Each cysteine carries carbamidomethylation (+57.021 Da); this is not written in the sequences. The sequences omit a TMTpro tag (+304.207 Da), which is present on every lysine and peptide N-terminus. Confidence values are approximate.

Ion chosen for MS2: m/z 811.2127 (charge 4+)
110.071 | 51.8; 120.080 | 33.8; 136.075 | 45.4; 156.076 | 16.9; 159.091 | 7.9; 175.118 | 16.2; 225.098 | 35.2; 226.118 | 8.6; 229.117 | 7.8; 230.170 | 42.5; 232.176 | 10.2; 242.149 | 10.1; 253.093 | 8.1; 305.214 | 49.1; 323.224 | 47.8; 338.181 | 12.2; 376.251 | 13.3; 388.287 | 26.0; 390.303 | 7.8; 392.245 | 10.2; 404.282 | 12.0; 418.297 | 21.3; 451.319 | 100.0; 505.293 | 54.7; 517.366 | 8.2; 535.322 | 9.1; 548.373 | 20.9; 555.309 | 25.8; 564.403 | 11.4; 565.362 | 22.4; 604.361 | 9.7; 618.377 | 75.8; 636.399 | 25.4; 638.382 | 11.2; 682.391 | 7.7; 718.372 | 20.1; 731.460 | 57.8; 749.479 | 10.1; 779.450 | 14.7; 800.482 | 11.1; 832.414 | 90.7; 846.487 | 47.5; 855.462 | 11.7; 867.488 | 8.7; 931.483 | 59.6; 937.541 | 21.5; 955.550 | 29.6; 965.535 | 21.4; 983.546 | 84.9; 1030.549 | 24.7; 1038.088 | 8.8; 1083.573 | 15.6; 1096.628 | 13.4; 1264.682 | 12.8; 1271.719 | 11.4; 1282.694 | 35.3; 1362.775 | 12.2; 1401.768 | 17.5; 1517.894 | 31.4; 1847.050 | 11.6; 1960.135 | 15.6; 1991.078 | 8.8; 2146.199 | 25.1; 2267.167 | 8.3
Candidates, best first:
  AEIIN(deam)HLADLLTDQREEILLANK [very strong, 99%]
Molecular formula: C131[13C]14H243N33[15N]4O45 | Matched intensity: 54% | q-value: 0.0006 | Protein match: Delta-1-pyrroline-5-carboxylate synthase (Aldh18a1, Q9Z110) | Location: 386-408 | Precursor neutral mass: 3240.822 Da
Annotation: 110.071: H immonium, 225.098: int N(deam)H-CO, 229.117: int IN(deam), 253.093: int N(deam)H, 305.214: intact tag, 376.251: b1, 451.319: y1, 505.293: b2, 565.362: y2, 618.377: b3, 636.399: y3, 731.460: b4, 749.479: y4, 846.487: b5, 867.488: y12 2+, 955.550: a6, 965.535: b6-H2O, 983.546: b6, 1038.088: y15 2+, 1096.628: b7, 1264.682: b9-H2O, 1282.694: b9, 1517.894: y10, 1847.050: y13, 1960.135: y14, 1991.078: b15-H2O, 2146.199: y16, 2267.167: b17

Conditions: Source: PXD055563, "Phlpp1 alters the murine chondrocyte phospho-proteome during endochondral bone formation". The sample is from Mus musculus. Sample conditions: material: chondrocytes; extract: total protein (unenriched); fraction: 01. The protease here was trypsin. Instrument = Orbitrap Fusion Lumos.